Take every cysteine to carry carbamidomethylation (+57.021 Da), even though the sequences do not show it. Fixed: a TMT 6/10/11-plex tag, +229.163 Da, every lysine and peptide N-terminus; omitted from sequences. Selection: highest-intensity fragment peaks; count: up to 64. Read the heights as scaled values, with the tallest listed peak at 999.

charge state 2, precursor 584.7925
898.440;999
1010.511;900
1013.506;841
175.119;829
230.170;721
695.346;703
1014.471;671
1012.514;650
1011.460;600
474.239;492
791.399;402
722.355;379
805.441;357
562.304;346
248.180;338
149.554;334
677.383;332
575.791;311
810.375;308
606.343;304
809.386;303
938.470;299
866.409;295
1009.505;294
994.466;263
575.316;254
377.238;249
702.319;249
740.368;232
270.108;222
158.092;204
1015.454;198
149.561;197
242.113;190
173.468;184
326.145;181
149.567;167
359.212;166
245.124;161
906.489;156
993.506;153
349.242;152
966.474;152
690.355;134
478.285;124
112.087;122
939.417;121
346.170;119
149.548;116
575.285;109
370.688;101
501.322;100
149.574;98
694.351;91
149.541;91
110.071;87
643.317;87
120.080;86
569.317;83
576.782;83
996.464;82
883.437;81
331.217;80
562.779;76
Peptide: EDTFSGQR
Est. probability: 0.99
PTMs: only the fixed ones; Formula: C46[13C]4H78N13[15N]O18; Mass error: -1.6 ppm; Cleavages seen: 7 of 7; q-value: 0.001; Organism: Chaetomium thermophilum; Peptide ends: one end was not made by the enzyme
Fragment assignments: 112.087 (immonium R-NH3), 120.080 (immonium F), 158.092 (y1-NH3), 175.119 (y1), 230.170 (cleaved tag), 331.217 (a1), 359.212 (b1), 474.239 (b2), 575.285 (b3), 575.791 (parent-H2O^2), 695.346 (y6), 722.355 (b4), 809.386 (b5), 810.375 (y7), 866.409 (b6), 966.474 (a7), 994.466 (b7)

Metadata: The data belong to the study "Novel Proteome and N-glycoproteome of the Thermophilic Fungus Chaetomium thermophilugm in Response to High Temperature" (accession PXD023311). The sample material stems from Thermochaetoides thermophila. Sample details: strain: CGMCC 3.17990; material: mycelium; medium: CCM medium; time: 3 days growth; temperature: 30, 50 and 55 °C mixed in one TMT set; fraction: 2. Protease: trypsin. Spectra were recorded on Q Exactive Plus using HCD fragmentation.